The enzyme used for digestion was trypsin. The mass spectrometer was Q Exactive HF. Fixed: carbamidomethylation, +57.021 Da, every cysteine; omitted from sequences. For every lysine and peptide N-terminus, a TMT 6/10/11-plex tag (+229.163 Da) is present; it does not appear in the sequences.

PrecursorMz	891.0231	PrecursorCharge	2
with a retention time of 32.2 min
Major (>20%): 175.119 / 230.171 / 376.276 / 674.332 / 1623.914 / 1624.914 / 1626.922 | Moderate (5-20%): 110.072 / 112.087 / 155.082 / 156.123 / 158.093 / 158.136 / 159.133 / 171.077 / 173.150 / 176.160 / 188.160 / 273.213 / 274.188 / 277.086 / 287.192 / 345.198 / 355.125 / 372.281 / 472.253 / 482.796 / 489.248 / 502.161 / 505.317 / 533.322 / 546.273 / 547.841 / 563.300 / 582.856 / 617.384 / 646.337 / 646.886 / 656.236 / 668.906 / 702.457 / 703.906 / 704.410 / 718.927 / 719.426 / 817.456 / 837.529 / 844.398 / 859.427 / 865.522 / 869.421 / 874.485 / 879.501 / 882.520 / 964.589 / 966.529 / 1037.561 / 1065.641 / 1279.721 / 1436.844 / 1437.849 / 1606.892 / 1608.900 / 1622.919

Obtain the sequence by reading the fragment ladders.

The neutral mass of the precursor (m/z 891.0231, 2+) is 1780.032 Da.

y ions: C-terminus first, starting mass water plus a proton (19.018):
y1 175.119: +156.101 = R
y2 274.188: +99.069 = V
y(n) 817.456: +543.268 = residues not identified by this step
y(n) 1436.844: +619.388 = residues not identified by this step
From the end of the y ladder to the whole peptide (MH+): 344.19 = D with the terminal +229.16

Take a proton (1.007) as the start and read the b series from the N-terminus:
b1 345.198: +344.191 = D with the terminal +229.16
b2 702.457: +357.259 = K(+229.16)
b3 865.522: +163.065 = Y
b4 964.589: +99.067 = V
b5 1065.641: +101.052 = T

Given the precursor mass, the b ion at 1065.641 and the y ion at 274.188 break bonds that are 442.22 apart: residues not identified by this step

The steps fix DKYVT<442.22>VR, where a mass stands for residues that they leave open.

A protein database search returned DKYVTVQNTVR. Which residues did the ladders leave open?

442.22 = VQNT (calculated 442.218)
Peptide mass: 1780.025 Da (calculated).

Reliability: 99%
Marked peaks: y1 +R = 175.119, y2 +V = 274.188, y7 = 817.456, y10 +KYV = 1436.844, y10^2 = 718.927, b1 +D = 345.198, b2 +K = 702.457, b3 +Y = 865.522, b4 +V = 964.589, b5 +T = 1065.641, b5^2 = 533.322, b6^2 +V = 582.856, b7^2 +Q = 646.886, b8^2 +N = 703.906, y1-17 = 158.093, y4-17 = 472.253, a3 = 837.529, Imm-R-17 = 112.087, whole tag = 230.171, b8^2 M+1 = 704.410, y10^2 M+1 = 719.426, y10 M+1 = 1437.849